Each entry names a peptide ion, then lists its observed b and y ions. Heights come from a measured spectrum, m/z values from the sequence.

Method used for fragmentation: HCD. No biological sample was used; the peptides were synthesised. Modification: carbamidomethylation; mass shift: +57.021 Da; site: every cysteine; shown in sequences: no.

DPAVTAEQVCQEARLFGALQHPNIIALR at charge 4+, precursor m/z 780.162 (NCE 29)
175.119 | 4 [y_1]
213.087 | 23 [b_2]
284.124 | 100 [b_3]
288.203 | 1 [y_2]
359.240 | 1 [y_3]
383.193 | 33 [b_4]
398.756 | 4 [y_7^2]
467.285 | 7 [y_8^2]
472.324 | 1 [y_4]
484.240 | 11 [b_5]
531.314 | 1 [y_9^2]
555.277 | 4 [b_6]
573.677 | 1 [y_15^3]
585.408 | 1 [y_5]
587.856 | 2 [y_10^2]
597.356 | 2 [y_16^3]
623.375 | 1 [y_11^2]
640.371 | 1 [y_17^3]
651.886 | 3 [y_12^2]
683.057 | 1 [y_18^3]
684.320 | 2 [b_7]
699.451 | 1 [y_6]
725.420 | 1 [y_13^2]
736.400 | 6 [y_19^3]
769.423 | 6 [y_20^3]
774.715 | 1 [b_21^3]
778.362 | 1 [b_14^2]
796.504 | 20 [y_7]
812.109 | 9 [y_21^3]
855.124 | 17 [y_22^3]
860.012 | 1 [y_15^2]
878.803 | 21 [y_23^3]
895.531 | 1 [y_16^2]
911.447 | 1 [b_9]
912.485 | 67 [y_24^3]
933.563 | 5 [y_8]
945.508 | 13 [y_25^3]
960.052 | 1 [y_17^2]
969.187 | 5 [y_26^3]
1024.082 | 1 [y_18^2]
1061.621 | 2 [y_9]
1104.097 | 3 [y_19^2]
1153.631 | 2 [y_20^2]
1217.660 | 1 [y_21^2]
1282.182 | 1 [y_22^2]
1302.764 | 1 [y_12]

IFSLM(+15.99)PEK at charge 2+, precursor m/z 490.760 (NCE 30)
147.113 | 7 [y_1]
261.160 | 23 [b_2]
276.155 | 2 [y_2]
373.208 | 57 [y_3]
434.218 | 3 [y_7^2]
520.244 | 12 [y_4]
608.311 | 1 [b_5]
633.328 | 10 [y_5]
720.360 | 100 [y_6]
867.428 | 47 [y_7]

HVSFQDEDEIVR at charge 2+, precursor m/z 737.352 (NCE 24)
175.119 | 6 [y_1]
237.135 | 100 [b_2]
274.187 | 2 [y_2]
324.167 | 7 [b_3]
387.271 | 2 [y_3]
471.235 | 3 [b_4]
502.238 | 1 [y_8^2]
516.314 | 9 [y_4]
544.220 | 1 [b_9^2]
575.772 | 1 [y_9^2]
599.294 | 3 [b_5]
619.288 | 1 [y_10^2]
631.341 | 3 [y_5]
668.823 | 4 [y_11^2]
714.321 | 6 [b_6]
760.384 | 8 [y_6]
843.363 | 1 [b_7]
875.411 | 6 [y_7]
958.390 | 4 [b_8]
1003.469 | 6 [y_8]
1087.433 | 2 [b_9]
1150.537 | 8 [y_9]
1200.517 | 1 [b_10]
1237.570 | 79 [y_10]
1299.585 | 2 [b_11]
1336.638 | 9 [y_11]

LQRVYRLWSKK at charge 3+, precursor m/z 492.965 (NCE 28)
147.113 | 19 [y_1]
242.150 | 1 [b_2]
275.208 | 1 [y_2]
362.240 | 1 [y_3]
398.251 | 1 [b_3]
408.746 | 4 [b_6^2]
409.256 | 2 [y_6^2]
465.288 | 2 [b_7^2]
490.787 | 1 [y_7^2]
497.319 | 1 [b_4]
540.322 | 1 [y_8^2]
548.319 | 1 [y_4]
558.327 | 4 [b_8^2]
601.843 | 13 [b_9^2]
660.383 | 1 [b_5]
661.403 | 1 [y_5]
665.891 | 100 [b_10^2]
682.401 | 1 [y_10^2]

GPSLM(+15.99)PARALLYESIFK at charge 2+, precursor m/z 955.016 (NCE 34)
147.113 | 46 [y_1]
155.081 | 9 [b_2]
242.114 | 21 [b_3]
294.181 | 100 [y_2]
355.198 | 5 [b_4]
407.265 | 11 [y_3]
494.297 | 30 [y_4]
502.233 | 9 [b_5]
505.776 | 6 [b_10^2]
562.318 | 8 [b_11^2]
623.340 | 11 [y_5]
643.850 | 7 [b_12^2]
704.403 | 7 [y_12^2]
708.371 | 9 [b_13^2]
751.887 | 9 [b_14^2]
786.403 | 12 [y_6]
897.461 | 5 [b_9]
899.487 | 8 [y_7]
1010.545 | 12 [b_10]
1123.629 | 18 [b_11]
1286.693 | 10 [b_12]
1407.799 | 22 [y_12]
1415.735 | 9 [b_13]
1502.767 | 11 [b_14]
1615.851 | 9 [b_15]

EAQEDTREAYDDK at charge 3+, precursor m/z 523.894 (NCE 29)
147.113 | 11 [y_1]
189.087 | 1 [y_3^2]
201.087 | 5 [b_2]
262.140 | 34 [y_2]
329.146 | 2 [b_3]
377.167 | 5 [y_3]
448.709 | 7 [y_7^2]
499.233 | 59 [y_8^2]
540.230 | 9 [y_4]
556.746 | 63 [y_9^2]
611.267 | 6 [y_5]
621.268 | 100 [y_10^2]
685.297 | 39 [y_11^2]
720.815 | 11 [y_12^2]
740.310 | 3 [y_6]

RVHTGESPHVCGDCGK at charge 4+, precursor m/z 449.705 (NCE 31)
147.113 | 9 [y_1]
197.121 | 37 [b_3^2]
204.134 | 13 [y_2]
247.645 | 17 [b_4^2]
256.177 | 21 [b_2]
276.156 | 6 [b_5^2]
334.502 | 21 [b_9^3]
340.677 | 13 [b_6^2]
348.626 | 9 [y_6^2]
364.165 | 50 [y_3]
367.525 | 4 [b_10^3]
384.193 | 28 [b_7^2]
393.236 | 65 [b_3]
398.160 | 13 [y_7^2]
420.868 | 6 [b_11^3]
432.720 | 16 [b_8^2]
439.875 | 4 [b_12^3]
466.689 | 22 [y_8^2]
468.527 | 5 [y_13^3]
479.192 | 5 [y_4]
501.249 | 39 [b_9^2]
514.214 | 7 [y_14^3]
515.216 | 34 [y_9^2]
536.213 | 39 [y_5]
550.783 | 5 [b_10^2]
558.732 | 18 [y_10^2]
623.253 | 15 [y_11^2]
651.764 | 55 [y_12^2]
659.309 | 4 [b_12^2]
680.347 | 6 [b_6]
696.244 | 100 [y_6]
702.288 | 19 [y_13^2]
716.823 | 24 [b_13^2]
767.379 | 15 [b_7]
795.312 | 46 [y_7]
932.371 | 6 [y_8]
1029.424 | 8 [y_9]

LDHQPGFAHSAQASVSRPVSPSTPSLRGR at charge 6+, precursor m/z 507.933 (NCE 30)
130.085 | 3 [y_3^3]
175.119 | 6 [y_1]
229.118 | 3 [b_2]
229.142 | 2 [y_6^3]
247.622 | 3 [b_4^2]
324.186 | 12 [y_9^3]
343.209 | 32 [y_6^2]
366.177 | 12 [b_3]
386.219 | 2 [y_11^3]
393.733 | 9 [y_7^2]
430.539 | 7 [b_12^3]
433.711 | 3 [b_8^2]
437.249 | 20 [y_8^2]
470.604 | 3 [y_13^3]
485.775 | 37 [y_9^2]
494.236 | 25 [b_4]
499.615 | 100 [y_14^3]
529.291 | 13 [y_10^2]
532.637 | 88 [y_15^3]
545.262 | 8 [b_16^3]
545.757 | 8 [b_10^2]
561.648 | 86 [y_16^3]
581.275 | 24 [b_11^2]
585.327 | 45 [y_17^3]
591.289 | 6 [b_5]
597.296 | 4 [b_17^3]
627.352 | 17 [y_12^2]
628.013 | 9 [y_18^3]
645.305 | 33 [b_12^2]
648.310 | 6 [b_6]
651.692 | 4 [y_19^3]
680.703 | 12 [y_20^3]
680.823 | 18 [b_13^2]
691.680 | 7 [b_20^3]
724.339 | 7 [b_14^2]

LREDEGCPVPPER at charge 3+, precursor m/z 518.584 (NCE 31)
175.119 | 7 [y_1]
249.637 | 17 [y_4^2]
270.192 | 1 [b_2]
304.162 | 1 [y_2]
322.156 | 1 [b_5^2]
347.698 | 4 [y_6^2]
350.667 | 4 [b_6^2]
401.214 | 5 [y_3]
427.713 | 1 [y_7^2]
430.682 | 5 [b_7^2]
479.208 | 1 [b_8^2]
498.267 | 100 [y_4]
514.262 | 4 [b_4]
528.743 | 1 [b_9^2]
597.336 | 3 [y_5]
643.305 | 7 [b_5]
694.388 | 33 [y_6]
700.326 | 16 [b_6]
720.830 | 1 [y_12^2]
860.357 | 40 [b_7]
957.409 | 1 [b_8]
1056.478 | 2 [b_9]

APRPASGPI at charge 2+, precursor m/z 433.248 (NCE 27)
132.102 | 1 [y_1]
169.097 | 2 [b_2]
211.629 | 1 [b_4^2]
229.155 | 45 [y_2]
247.148 | 1 [b_5^2]
286.176 | 7 [y_3]
290.664 | 1 [b_6^2]
319.174 | 7 [b_7^2]
325.198 | 6 [b_3]
367.701 | 20 [b_8^2]
373.208 | 1 [y_4]
397.730 | 6 [y_8^2]
422.251 | 1 [b_4]
444.245 | 1 [y_5]
493.288 | 6 [b_5]
541.298 | 3 [y_6]
580.320 | 11 [b_6]
637.342 | 100 [b_7]
697.399 | 3 [y_7]
734.394 | 1 [b_8]
794.452 | 2 [y_8]

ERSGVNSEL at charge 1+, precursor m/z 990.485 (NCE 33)
286.151 | 27 [b_2]
348.177 | 7 [y_3]
373.183 | 16 [b_3]
643.316 | 25 [b_6]
705.341 | 8 [y_7]
730.348 | 17 [b_7]
859.390 | 74 [b_8]
861.442 | 100 [y_8]

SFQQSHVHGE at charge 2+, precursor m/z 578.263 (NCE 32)
148.060 | 4 [y_1]
205.082 | 18 [y_2]
235.108 | 51 [b_2]
333.154 | 3 [y_6^2]
342.141 | 94 [y_3]
363.166 | 21 [b_3]
397.183 | 1 [y_7^2]
441.209 | 31 [y_4]
461.212 | 29 [y_8^2]
476.225 | 15 [b_8^2]
491.225 | 7 [b_4]
504.736 | 7 [b_9^2]
534.747 | 27 [y_9^2]
578.257 | 100 [b_5]
578.268 | 100 [y_5]
665.300 | 72 [y_6]
715.316 | 10 [b_6]
793.359 | 48 [y_7]
814.384 | 14 [b_7]
921.417 | 37 [y_8]
951.443 | 4 [b_8]
1068.486 | 2 [y_9]

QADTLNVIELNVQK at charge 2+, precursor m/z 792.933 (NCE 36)
147.113 | 35 [y_1]
200.103 | 54 [b_2]
275.171 | 79 [y_2]
315.130 | 34 [b_3]
374.240 | 61 [y_3]
416.178 | 19 [b_4]
488.283 | 100 [y_4]
529.262 | 8 [b_5]
601.367 | 82 [y_5]
643.305 | 7 [b_6]
730.409 | 85 [y_6]
742.373 | 4 [b_7]
843.493 | 96 [y_7]
942.562 | 32 [y_8]
1056.605 | 49 [y_9]
1169.689 | 13 [y_10]
1270.737 | 8 [y_11]
1385.763 | 7 [y_12]